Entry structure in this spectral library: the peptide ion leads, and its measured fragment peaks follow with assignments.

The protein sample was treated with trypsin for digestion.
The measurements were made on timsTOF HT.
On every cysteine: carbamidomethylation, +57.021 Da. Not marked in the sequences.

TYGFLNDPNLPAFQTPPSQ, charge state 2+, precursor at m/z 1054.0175
#1 (331.157, 2) y3
#2 (331.167, 3)
#3 (360.154, 2)
#4 (393.171, 2)
#5 (410.209, 3) y4-H2O
#6 (411.181, 2)
#7 (411.190, 3) y4-NH3
#8 (428.215, 100) y4
#9 (444.226, 2) int PAFQ
#10 (527.266, 2)
#11 (529.262, 14) y5
#12 (582.291, 2) b5
#13 (639.310, 3) y6-H2O
#14 (657.323, 7) y6
#15 (678.315, 3) b6-H2O
#16 (696.339, 4) b6
#17 (698.481, 2)
#18 (768.393, 2)
#19 (781.374, 2)
#20 (804.388, 6) y7
#21 (811.363, 12) b7
#22 (811.371, 6)
#23 (826.426, 2)
#24 (831.413, 2)
#25 (832.407, 2)
#26 (879.435, 2)
#27 (955.447, 4) y9-NH3
#28 (972.474, 20) y9
#29 (972.486, 16)
#30 (1022.465, 2) b9
#31 (1086.569, 2)
#32 (1100.496, 2)
#33 (1117.533, 3) b10-H2O
#34 (1135.543, 22) b10
#35 (1296.656, 3) y12
#36 (1578.761, 2) b14
#37 (1679.786, 6) b15
#38 (2089.006, 16)
#39 (2106.071, 2)
#40 (2107.024, 18) p
#41 (2110.004, 4)
Est. probability: 99%